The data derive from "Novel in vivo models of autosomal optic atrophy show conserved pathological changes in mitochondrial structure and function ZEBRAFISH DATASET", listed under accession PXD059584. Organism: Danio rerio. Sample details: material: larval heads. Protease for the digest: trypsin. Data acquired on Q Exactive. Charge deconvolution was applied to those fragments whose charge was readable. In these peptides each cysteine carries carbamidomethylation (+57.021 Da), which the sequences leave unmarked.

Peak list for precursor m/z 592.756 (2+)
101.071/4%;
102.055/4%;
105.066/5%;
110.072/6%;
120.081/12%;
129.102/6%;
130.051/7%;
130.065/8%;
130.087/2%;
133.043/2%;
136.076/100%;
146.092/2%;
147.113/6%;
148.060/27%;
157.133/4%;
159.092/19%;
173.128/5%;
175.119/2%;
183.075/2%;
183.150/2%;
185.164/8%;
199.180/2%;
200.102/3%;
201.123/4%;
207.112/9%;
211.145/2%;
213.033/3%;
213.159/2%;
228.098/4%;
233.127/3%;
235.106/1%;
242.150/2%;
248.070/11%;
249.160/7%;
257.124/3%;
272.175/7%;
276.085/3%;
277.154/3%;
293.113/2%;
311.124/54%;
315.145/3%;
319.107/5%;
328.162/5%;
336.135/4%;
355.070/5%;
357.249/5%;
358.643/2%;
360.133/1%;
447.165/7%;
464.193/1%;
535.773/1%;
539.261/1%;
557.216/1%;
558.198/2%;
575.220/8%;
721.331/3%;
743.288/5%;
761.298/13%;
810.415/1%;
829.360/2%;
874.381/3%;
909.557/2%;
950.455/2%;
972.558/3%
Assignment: SCAQQWIYE (prob. 99%)
Modified residues: only the fixed ones; Theoretical neutral mass: 1183.4968 Da; Backbone bonds with an ion: 7 of 8; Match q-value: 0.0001; From protein: Nucleoside diphosphate kinase (nme2b.1, A0AB13A7B3); Location: 156-164
Labelled peaks:
148.06,y1
311.12,y2
248.07,b2
319.11,b3
447.17,b4
575.22,b5
761.30,b6
874.38,b7
130.05,y1-18
293.11,y2-18
557.22,b5-18
558.20,b5-17
743.29,b6-18
200.10,internal-AQ
249.16,internal-IY-28
257.12,internal-QQ
277.15,internal-IY
315.15,internal-QW
328.16,internal-AQQ
360.13,internal-CAQ
101.07,imm Q
102.06,imm E
133.04,imm C(cam)
136.08,imm Y
159.09,imm W